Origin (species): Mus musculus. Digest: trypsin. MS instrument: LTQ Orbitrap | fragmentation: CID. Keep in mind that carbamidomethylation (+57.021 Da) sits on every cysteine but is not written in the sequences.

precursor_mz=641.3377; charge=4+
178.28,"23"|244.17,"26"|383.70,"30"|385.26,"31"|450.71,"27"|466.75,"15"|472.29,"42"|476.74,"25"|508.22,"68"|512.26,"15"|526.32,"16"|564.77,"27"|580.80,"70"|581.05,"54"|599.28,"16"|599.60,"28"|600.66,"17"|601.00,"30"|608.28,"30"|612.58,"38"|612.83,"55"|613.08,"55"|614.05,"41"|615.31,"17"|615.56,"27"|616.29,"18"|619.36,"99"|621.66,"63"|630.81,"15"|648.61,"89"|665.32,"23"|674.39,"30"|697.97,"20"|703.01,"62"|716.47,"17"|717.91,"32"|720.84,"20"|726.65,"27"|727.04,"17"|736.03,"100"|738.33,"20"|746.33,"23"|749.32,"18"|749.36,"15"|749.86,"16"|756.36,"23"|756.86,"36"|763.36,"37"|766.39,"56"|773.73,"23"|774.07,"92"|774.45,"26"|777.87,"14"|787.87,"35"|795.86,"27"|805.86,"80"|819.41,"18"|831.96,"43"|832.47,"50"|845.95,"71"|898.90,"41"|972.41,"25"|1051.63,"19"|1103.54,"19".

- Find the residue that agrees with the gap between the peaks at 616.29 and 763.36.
  Observed 147.07, residue mass 147.07, matched to phenylalanine (F).

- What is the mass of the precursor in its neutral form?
  By the relation M = (m/z − 1.00728) × 4, M is 2561.322 Da.

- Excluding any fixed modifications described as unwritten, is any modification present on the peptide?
  Modifications to report: none.

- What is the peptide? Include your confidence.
  DRCLAFHDISPQAPTHFLVIPK
Est. probability: 0.99

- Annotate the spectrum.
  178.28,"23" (n/a)|244.17,"26" (y2)|383.70,"30" (n/a)|385.26,"31" (n/a)|450.71,"27" (b7^2+)|466.75,"15" (n/a)|472.29,"42" (n/a)|476.74,"25" (n/a)|508.22,"68" (b8^2+)|512.26,"15" (n/a)|526.32,"16" (y9^2+)|564.77,"27" (b9^2+)|580.80,"70" (n/a)|581.05,"54" (n/a)|599.28,"16" (b10-18^2+)|599.60,"28" (n/a)|600.66,"17" (y16^3+)|601.00,"30" (y16^3+ M+1)|608.28,"30" (b10^2+)|612.58,"38" (y21^4+)|612.83,"55" (y21^4+ M+1)|613.08,"55" (y21^4+ M+2)|614.05,"41" (n/a)|615.31,"17" (n/a)|615.56,"27" (n/a)|616.29,"18" (b5)|619.36,"99" (n/a)|621.66,"63" (n/a)|630.81,"15" (n/a)|648.61,"89" (n/a)|665.32,"23" (b17^3+)|674.39,"30" (y12^2+)|697.97,"20" (n/a)|703.01,"62" (b18^3+)|716.47,"17" (y6)|717.91,"32" (y13^2+)|720.84,"20" (b12^2+)|726.65,"27" (n/a)|727.04,"17" (n/a)|736.03,"100" (b19^3+)|738.33,"20" (n/a)|746.33,"23" (b6-17)|749.32,"18" (n/a)|749.36,"15" (n/a)|749.86,"16" (n/a)|756.36,"23" (b13^2+)|756.86,"36" (b13^2+ M+1)|763.36,"37" (b6)|766.39,"56" (n/a)|773.73,"23" (b20^3+)|774.07,"92" (n/a)|774.45,"26" (y14^2+)|777.87,"14" (n/a)|787.87,"35" (n/a)|795.86,"27" (n/a)|805.86,"80" (n/a)|819.41,"18" (n/a)|831.96,"43" (y15^2+)|832.47,"50" (y15^2+ M+1)|845.95,"71" (n/a)|898.90,"41" (n/a)|972.41,"25" (n/a)|1051.63,"19" (y9)|1103.54,"19" (b19^2+).